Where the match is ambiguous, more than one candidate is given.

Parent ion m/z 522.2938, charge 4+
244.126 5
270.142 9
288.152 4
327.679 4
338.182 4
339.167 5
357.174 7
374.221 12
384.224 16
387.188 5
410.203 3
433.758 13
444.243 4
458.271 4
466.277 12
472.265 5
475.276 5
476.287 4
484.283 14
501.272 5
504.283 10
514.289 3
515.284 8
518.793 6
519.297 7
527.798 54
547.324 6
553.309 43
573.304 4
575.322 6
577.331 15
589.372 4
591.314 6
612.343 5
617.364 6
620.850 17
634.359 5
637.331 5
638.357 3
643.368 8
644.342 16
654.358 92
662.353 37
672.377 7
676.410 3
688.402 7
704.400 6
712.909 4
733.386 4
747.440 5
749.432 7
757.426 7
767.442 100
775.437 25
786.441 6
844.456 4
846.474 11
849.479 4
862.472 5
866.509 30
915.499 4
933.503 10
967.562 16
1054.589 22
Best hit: ASLDKFLASVSTVLTSKYR (50%) / ASLDKFIASVSTVLTSKYR (50%)
Precursor neutral mass: 2085.146 Da
What each peak is (top candidate): [(767.442, "y6"), (654.358, "y5"), (527.798, "y9(2+)"), (553.309, "y4"), (662.353, "b6"), (866.509, "y7"), (775.437, "b7"), (1054.589, "y9"), (620.850, "y11(2+)"), (384.224, "y6(2+)"), (967.562, "y8"), (644.342, "b6-H2O"), (577.331, "y10(2+)"), (484.283, "y8(2+)"), (433.758, "y7(2+)"), (466.277, "y3"), (846.474, "b8"), (504.283, "LDKF internal"), (933.503, "b9"), (643.368, "y17(3+)"), (515.284, "b5"), (519.297, "y9-H2O(2+) isotope"), (757.426, "b7-H2O"), (672.377, "y18(3+)"), (749.432, "y6-H2O"), (518.793, "y9-H2O(2+)"), (704.400, "y13-NH3(2+)"), (786.441, "y14(2+)"), (387.188, "b4"), (747.440, "a7"), (475.276, "y8-H2O(2+)"), (634.359, "a6"), (637.331, "y5-NH3"), (915.499, "b9-H2O"), (338.182, "y2"), (712.909, "y13(2+)"), (444.243, "SLDK internal"), (849.479, "y7-NH3"), (327.679, "y5(2+)")]

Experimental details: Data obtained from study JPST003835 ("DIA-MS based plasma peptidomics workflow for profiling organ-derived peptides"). Origin (species): Mus musculus. Prep note: protease digestion skipped. Instrument used: timsTOF HT.